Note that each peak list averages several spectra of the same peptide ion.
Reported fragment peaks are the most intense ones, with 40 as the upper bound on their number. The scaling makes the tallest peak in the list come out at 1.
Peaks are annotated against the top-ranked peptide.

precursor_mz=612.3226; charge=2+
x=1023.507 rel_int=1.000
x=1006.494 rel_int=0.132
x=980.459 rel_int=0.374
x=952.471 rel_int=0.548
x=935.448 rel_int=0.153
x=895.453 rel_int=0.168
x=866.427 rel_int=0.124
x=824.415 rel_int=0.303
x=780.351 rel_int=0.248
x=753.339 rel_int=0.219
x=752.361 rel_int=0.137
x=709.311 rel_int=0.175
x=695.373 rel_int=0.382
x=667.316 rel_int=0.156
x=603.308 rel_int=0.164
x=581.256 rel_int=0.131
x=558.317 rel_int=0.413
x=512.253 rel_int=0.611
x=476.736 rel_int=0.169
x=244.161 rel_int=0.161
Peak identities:
- 244.161: y2
- 558.317: y5
- 695.373: y6
- 824.415: y7
- 895.453: y8
- 952.471: y9
- 476.736: y9++
- 1023.507: y10
- 512.253: y10++
- 753.339: b8
- 866.427: b9
- 980.459: b10
- 935.448: y9-NH3
- 603.308: precursor-H2O++
Call: SIAGAEHSLNPK (prob. 99%)
PTMs: none | Elemental formula: C52H86N16O18 | Monoisotopic mass: 1222.6306 Da | Explained intensity: 83% | Bonds covered: 9 of 11

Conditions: Species sampled: Zea mays. These are CID spectra.